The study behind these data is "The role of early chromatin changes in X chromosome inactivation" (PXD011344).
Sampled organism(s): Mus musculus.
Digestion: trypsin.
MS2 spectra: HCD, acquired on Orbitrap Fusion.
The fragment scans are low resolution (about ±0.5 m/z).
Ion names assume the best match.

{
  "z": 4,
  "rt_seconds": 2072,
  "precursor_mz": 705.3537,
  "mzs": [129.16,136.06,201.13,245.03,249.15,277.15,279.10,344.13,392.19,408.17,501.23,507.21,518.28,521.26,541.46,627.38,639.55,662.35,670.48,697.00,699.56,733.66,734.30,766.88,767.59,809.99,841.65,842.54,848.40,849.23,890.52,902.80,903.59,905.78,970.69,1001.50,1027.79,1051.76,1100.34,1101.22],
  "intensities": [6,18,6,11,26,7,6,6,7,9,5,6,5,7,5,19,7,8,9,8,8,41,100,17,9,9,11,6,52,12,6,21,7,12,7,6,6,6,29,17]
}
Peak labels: 541.46 y10^2, 670.48 y12^2 +EE, 841.65 y15^2 +VQD, 905.78 y16^2 +K, 1100.34 y19^2 +PYE, 766.88 y20^3 +V, 848.40 y22^3 +DE, 902.80 y23^3 +Y, 277.15 b2 +IY, 392.19 b3 +D, 521.26 b4 +E, 129.16 y1-H2O, 249.15 a2, 733.66 y19^3 or b18-H2O^3, 809.99 y21^3 or b21-H2O^3, 136.06 Imm-Y
Peptide candidates: {"IYDEVPYEKVQDEEPQRPTGAQVK": "very likely"}
Precursor mass error: +1.3 ppm | Protein: Actin filament-associated protein 1-like 1 (Afap1l1, Q8BZI0) | Species: Mus musculus | Observed mass: 2817.386 Da